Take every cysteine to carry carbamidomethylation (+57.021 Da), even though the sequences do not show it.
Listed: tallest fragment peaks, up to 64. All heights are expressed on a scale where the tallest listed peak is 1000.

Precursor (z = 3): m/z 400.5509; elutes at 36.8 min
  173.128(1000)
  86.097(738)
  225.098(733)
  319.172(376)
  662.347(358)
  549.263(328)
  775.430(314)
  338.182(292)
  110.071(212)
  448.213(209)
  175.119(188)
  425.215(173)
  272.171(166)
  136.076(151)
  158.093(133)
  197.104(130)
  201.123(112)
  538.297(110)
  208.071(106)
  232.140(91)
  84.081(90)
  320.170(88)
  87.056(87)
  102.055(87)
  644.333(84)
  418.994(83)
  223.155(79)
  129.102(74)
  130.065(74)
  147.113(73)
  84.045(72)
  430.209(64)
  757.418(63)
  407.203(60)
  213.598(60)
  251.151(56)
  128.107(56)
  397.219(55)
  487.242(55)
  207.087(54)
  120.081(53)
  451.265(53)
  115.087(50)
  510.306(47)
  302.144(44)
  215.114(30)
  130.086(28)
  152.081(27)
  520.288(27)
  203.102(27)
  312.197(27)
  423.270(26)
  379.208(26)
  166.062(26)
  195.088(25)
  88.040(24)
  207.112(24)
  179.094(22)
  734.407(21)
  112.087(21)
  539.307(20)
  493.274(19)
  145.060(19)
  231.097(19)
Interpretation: SLSHILTESGR
Probability: 0.99
Modifications: none
Molecular formula: C50H86N16O18
Calculated monoisotopic mass: 1198.6306 Da
Error: +0.2 ppm
Intensity explained: 81%
Backbone bonds with an ion: 8 of 10
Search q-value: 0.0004
Observed mass: 1198.631 Da
Order taken from the database: S1-L2, S3-H4
Explained peaks: immonium E-H2O = 84.045, immonium L/I = 86.097, immonium E = 102.055, immonium H = 110.071, immonium R-NH3 = 112.087, int. SG = 145.060, y1-NH3 = 158.093, a2 = 173.128, y1 = 175.119, int. SH-CO = 197.104, b2 = 201.123, int. TE-CO = 203.102, int. SH-H2O = 207.087, y2-NH3 = 215.114, int. HI-CO = 223.155, int. SH = 225.098, int. TE = 231.097, y2 = 232.140, int. HI = 251.151, y3-NH3 = 302.144, y3 = 319.172, int. LSH-H2O = 320.170, int. LSH = 338.182, a4 = 397.219, b4-H2O = 407.203, b4 = 425.215, y4-H2O = 430.209, y4 = 448.213, int. LSHI = 451.265, a5 = 510.306, b5-H2O = 520.288, b5 = 538.297, y5 = 549.263, y6-H2O = 644.333, y6 = 662.347, y7-H2O = 757.418, y7 = 775.430

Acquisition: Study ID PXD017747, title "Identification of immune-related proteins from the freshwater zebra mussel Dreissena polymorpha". The sample under study is from Dreissena polymorpha. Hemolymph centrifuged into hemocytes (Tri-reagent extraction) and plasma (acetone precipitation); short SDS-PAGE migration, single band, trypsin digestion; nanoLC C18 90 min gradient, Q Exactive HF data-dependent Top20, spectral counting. Protease for the digest: trypsin. The experiment used Q Exactive HF as its mass spectrometer.